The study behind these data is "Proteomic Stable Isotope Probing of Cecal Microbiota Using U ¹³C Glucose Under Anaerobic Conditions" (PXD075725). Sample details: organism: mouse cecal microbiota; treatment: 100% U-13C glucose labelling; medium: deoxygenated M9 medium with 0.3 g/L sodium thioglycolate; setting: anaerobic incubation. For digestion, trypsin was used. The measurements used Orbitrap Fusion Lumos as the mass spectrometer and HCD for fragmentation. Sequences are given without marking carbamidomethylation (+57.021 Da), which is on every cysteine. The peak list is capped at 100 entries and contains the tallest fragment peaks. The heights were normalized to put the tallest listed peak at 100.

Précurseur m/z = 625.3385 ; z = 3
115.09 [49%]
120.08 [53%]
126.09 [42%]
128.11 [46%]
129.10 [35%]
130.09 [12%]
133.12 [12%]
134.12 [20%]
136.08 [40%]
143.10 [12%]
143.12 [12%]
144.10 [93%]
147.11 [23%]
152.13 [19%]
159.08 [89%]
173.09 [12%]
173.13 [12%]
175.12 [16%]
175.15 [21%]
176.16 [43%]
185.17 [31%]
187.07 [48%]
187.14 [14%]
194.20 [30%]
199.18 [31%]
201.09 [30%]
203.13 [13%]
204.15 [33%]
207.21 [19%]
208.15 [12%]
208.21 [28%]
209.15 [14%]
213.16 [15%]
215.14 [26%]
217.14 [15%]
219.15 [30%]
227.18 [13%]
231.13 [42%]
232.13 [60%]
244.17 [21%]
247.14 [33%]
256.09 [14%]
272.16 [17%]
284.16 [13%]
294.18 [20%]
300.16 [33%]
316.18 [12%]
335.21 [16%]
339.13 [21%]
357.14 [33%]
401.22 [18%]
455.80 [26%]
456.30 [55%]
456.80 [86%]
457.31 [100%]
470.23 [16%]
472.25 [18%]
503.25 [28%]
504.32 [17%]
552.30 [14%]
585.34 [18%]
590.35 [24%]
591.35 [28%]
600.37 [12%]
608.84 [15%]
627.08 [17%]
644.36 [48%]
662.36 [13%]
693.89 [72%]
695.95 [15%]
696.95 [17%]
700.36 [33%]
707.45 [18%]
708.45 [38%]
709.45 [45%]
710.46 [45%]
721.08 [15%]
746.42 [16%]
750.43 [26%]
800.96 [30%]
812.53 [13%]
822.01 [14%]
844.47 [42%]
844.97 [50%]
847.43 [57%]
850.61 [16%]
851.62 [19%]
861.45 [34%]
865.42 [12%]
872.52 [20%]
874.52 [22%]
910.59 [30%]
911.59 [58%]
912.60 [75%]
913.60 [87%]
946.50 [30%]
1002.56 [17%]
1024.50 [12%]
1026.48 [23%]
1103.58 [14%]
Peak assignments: 147.11 (y(1) +K), 294.18 (y(2) +F), 504.32 (y(4) +PI), 746.42 (y(7) +GNA), 861.45 (y(8) +N[+0.9840]), 1103.58 (y(10) +NK), 552.30 (y(10)++), 608.84 (y(11)++ +I), 644.36 (y(12)++ +A), 693.89 (y(13)++ +V), 750.43 (y(14)++ +I), 800.96 (y(15)++ +T), 844.47 (y(16)++ +S), 187.07 (b(2) +DA), 129.10 (y(1)-H2O), 130.09 (y(1)-NH3), 256.09 (b(3)-H2O), 357.14 (b(4)-H2O), 470.23 (b(5)-H2O), 159.08 (a(2)), 120.08 (Imm-F), 844.97 (y(16)++ M+1)
Proposed peptide: DASTIVAINKN[+0.9840]GNAPIFK (firm, 98%)
Calculated monoisotopic mass: 1872.9945 Da
Intensity explained: 24%